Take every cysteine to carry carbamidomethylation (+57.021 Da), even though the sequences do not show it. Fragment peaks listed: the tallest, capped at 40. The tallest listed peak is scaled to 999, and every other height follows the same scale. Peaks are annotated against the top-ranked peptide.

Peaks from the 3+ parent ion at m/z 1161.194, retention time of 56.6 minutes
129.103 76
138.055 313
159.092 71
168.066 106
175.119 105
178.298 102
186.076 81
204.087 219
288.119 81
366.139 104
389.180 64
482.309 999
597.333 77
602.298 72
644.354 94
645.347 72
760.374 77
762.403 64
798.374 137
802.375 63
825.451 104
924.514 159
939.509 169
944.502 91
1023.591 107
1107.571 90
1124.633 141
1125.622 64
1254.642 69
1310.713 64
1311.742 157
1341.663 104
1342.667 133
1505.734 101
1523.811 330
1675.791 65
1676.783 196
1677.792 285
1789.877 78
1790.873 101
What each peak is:
159.092	imm. W
175.119	y1
389.180	PYQ internal
482.309	y4
597.333	y5
602.298	PYQNV internal
802.375	b7
825.451	y7
924.514	y8
1023.591	y9
1124.633	y10
1310.713	y11
Possible sequences:
1. EAPYQNVTEFDGQDACGSNSWTVVDIDPPLR picked at isotope +1 (prob. 0.65)
2. EAPYQNVTEFDGQDACGSN(deam)SWTVVDIDPPLR (prob. 0.15)
3. EAPYQNVTEFDGQ(deam)DACGSNSWTVVDIDPPLR (prob. 0.05)
4. anything else (prob. 0.15)
Protein: Insulin receptor (INSR, P06213)
Residues: 536-566
Species: Homo sapiens

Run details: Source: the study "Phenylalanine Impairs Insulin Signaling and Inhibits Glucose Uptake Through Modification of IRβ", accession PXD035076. The sample under study is from Homo sapiens. Conditions of this sample: strain: HepG2; material: cells; genotype: ectopic expression of FLAG-tagged insulin receptor; extract: anti-FLAG immunoprecipitation of insulin receptor, on-bead trypsin digest. Digested with trypsin. MS instrument: Orbitrap Fusion Lumos | fragmentation: HCD.